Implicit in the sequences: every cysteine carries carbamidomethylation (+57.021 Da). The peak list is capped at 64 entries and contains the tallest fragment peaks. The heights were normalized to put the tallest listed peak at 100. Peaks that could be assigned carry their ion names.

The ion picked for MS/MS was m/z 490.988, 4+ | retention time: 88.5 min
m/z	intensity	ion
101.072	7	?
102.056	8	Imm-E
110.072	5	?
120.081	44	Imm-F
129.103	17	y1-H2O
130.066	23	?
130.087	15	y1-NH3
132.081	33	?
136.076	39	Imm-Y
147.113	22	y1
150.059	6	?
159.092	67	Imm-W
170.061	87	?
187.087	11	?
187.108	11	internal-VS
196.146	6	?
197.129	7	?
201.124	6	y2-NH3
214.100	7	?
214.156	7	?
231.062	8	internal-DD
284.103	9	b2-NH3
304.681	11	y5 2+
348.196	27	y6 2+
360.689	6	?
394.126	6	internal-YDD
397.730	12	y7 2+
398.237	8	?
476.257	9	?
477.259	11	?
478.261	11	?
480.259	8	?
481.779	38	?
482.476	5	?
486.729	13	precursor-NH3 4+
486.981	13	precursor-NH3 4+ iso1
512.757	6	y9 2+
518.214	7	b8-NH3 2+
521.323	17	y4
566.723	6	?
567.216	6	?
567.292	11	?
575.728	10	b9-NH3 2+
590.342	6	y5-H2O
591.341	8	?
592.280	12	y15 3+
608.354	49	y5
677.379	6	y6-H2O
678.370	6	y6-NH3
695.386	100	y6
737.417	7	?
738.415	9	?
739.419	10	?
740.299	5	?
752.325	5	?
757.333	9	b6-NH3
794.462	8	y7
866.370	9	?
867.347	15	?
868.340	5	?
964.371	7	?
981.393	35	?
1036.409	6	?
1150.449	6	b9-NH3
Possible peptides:
  WNTRESYDDVSSFRAK (confidence 90%)
Modifications: none; Monoisotopic mass: 1959.9075 Da; Organism: Homo sapiens; Precursor neutral mass: 1959.923 Da

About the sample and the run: The origin of the sample is Homo sapiens. Recorded for this sample: method: Q Exactive, LC-MS/MS. Proteolysis: trypsin. Precursors were fragmented using HCD.